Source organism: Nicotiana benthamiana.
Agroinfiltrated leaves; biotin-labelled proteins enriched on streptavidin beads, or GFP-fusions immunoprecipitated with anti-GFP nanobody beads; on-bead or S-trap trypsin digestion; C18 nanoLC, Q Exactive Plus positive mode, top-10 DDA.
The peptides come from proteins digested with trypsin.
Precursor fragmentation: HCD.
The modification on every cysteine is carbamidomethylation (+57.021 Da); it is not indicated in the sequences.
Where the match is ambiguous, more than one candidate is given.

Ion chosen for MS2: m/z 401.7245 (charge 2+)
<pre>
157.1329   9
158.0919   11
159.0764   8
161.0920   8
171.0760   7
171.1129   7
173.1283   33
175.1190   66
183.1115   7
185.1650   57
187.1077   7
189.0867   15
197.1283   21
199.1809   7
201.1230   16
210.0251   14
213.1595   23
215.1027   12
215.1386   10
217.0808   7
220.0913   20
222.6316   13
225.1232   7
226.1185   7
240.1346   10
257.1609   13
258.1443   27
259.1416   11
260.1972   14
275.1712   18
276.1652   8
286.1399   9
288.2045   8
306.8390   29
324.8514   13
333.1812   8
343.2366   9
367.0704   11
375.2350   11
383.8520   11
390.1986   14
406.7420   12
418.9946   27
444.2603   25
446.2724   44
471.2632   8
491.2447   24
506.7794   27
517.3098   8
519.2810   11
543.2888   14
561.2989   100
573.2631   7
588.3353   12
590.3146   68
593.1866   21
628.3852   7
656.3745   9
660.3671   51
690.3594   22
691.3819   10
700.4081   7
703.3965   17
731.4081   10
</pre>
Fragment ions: 175.12 y1 | 276.17 y2 | 375.24 y3 | 446.27 y4 | 561.30 y5 | 660.37 y6 | 731.41 y7 | 158.09 y1-NH3 | 259.14 y2-NH3 | 543.29 y5-H2O | 286.14 internal AVD
Ranked matches:
* AAVDAVTR	99%
Calculated monoisotopic mass: 801.4345 Da
Precursor mass error: -0.0 ppm
Intensity explained: 29%
Backbone bonds with an ion: 7 of 7
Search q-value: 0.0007
Residues the ladder does not order: none